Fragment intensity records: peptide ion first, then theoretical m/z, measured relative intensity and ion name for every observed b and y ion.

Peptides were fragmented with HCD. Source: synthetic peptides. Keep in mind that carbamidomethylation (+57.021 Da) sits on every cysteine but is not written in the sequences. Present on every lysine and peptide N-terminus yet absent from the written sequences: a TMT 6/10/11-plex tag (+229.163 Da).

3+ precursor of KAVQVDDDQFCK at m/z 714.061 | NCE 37
268.657 Th / 4 "y2²⁺"
294.218 Th / 7 "b1²⁺"
329.736 Th / 31 "b2²⁺"
376.276 Th / 44 "y1"
379.270 Th / 51 "b3²⁺"
443.300 Th / 100 "b4²⁺"
492.834 Th / 20 "b5²⁺"
536.306 Th / 69 "y2"
550.347 Th / 69 "b6²⁺"
587.428 Th / 14 "b1"
607.861 Th / 39 "b7²⁺"
658.465 Th / 15 "b2"
665.374 Th / 85 "b8²⁺"
683.375 Th / 52 "y3"
729.404 Th / 30 "b9²⁺"
757.534 Th / 20 "b3"
802.938 Th / 7 "b10²⁺"
811.433 Th / 29 "y4"
882.953 Th / 3 "b11²⁺"
885.592 Th / 20 "b4"
926.460 Th / 22 "y5"
984.661 Th / 6 "b5"
1041.487 Th / 30 "y6"
1099.688 Th / 7 "b6"
1156.514 Th / 26 "y7"
1214.714 Th / 4 "b7"
1255.583 Th / 14 "y8"
1329.741 Th / 12 "b8"
1383.641 Th / 4 "y9"
1553.747 Th / 4 "y11"

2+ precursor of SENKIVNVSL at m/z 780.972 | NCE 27
219.134 Th / 2 "y2"
317.202 Th / 3 "b1"
318.202 Th / 1 "y3"
432.245 Th / 1 "y4"
446.245 Th / 6 "b2"
515.818 Th / 16 "b5²⁺"
531.314 Th / 1 "y5"
560.288 Th / 1 "b3"
565.353 Th / 32 "b6²⁺"
622.374 Th / 51 "b7²⁺"
622.874 Th / 23 "y9²⁺"
671.908 Th / 100 "b8²⁺"
715.424 Th / 47 "b9²⁺"
917.546 Th / 2 "b4"
1030.630 Th / 3 "b5"
1115.699 Th / 2 "y8"
1129.698 Th / 3 "b6"
1244.741 Th / 1 "y9"

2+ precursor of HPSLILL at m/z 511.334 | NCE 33
132.102 Th / 8 "y1"
245.186 Th / 30 "y2"
332.703 Th / 65 "b4²⁺"
367.229 Th / 33 "b1"
389.245 Th / 33 "b5²⁺"
445.787 Th / 3 "b6²⁺"
551.314 Th / 15 "b3"
664.398 Th / 100 "b4"
777.482 Th / 74 "b5"
890.566 Th / 8 "b6"

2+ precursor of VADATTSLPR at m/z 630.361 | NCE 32
175.119 Th / 100 "y1"
272.172 Th / 27 "y2"
329.239 Th / 47 "b1"
385.256 Th / 8 "y3"
400.276 Th / 20 "b2"
472.288 Th / 5 "y4"
515.303 Th / 100 "b3"
586.340 Th / 23 "b4"
674.383 Th / 7 "y6"
687.387 Th / 10 "b5"
745.420 Th / 100 "y7"
788.435 Th / 20 "b6"
860.447 Th / 19 "y8"
875.467 Th / 31 "b7"
931.484 Th / 49 "y9"
988.551 Th / 21 "b8"

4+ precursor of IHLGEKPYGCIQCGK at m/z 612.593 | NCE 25
297.168 Th / 20 "y3²⁺"
361.197 Th / 10 "y4²⁺"
376.276 Th / 10 "y1"
433.297 Th / 60 "y2"
538.634 Th / 50 "b10³⁺"
568.863 Th / 40 "b6²⁺"
576.329 Th / 80 "b11³⁺"
593.328 Th / 100 "y3"
619.015 Th / 100 "b12³⁺"
672.358 Th / 20 "b13³⁺"
721.386 Th / 40 "y4"
807.447 Th / 40 "b10²⁺"
863.989 Th / 50 "b11²⁺"
928.019 Th / 30 "b12²⁺"